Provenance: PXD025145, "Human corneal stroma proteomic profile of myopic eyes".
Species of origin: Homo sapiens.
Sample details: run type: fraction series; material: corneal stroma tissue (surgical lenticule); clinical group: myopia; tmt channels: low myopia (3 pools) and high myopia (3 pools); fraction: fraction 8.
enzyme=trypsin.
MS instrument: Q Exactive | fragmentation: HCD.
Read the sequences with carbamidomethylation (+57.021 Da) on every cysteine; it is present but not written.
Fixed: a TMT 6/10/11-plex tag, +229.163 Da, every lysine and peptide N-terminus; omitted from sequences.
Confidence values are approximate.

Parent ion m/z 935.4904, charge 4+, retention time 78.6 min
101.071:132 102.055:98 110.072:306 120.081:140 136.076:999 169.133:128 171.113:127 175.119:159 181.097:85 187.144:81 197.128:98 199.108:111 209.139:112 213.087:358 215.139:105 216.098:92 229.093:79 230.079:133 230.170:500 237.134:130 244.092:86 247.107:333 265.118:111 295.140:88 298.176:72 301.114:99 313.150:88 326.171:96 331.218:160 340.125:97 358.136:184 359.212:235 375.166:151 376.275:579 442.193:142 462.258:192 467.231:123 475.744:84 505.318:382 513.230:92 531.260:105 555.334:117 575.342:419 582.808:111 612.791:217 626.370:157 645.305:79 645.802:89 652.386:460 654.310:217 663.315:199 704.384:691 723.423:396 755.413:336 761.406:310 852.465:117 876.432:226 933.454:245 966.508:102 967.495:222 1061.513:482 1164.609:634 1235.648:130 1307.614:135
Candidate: EPVAEPDIM[+15.9949]ATN[+0.9840]GVVHVITNVLQPPANRPQ[+0.9840]ER
Assignment confidence: doubtful
Other possibilities: EPVAEPDIM[+15.9949]ATN[+0.9840]GVVHVITNVLQPPAN[+0.9840]RPQER [doubtful]
The site of the modification is ambiguous.
Precursor neutral mass: 3737.932 Da
Fragment annotation, taking the likeliest candidate: y_1 = 175.119; b_1 = 359.212; b_3 = 555.334; b_4 = 626.370; b_5 = 755.413; b_6 = 852.465; b_7 = 967.495; y_4-17 = 513.230; y_8-18(2+) = 475.744; a_1 = 331.218; imm Q = 101.071; imm E = 102.055; imm H = 110.072; whole tag = 230.170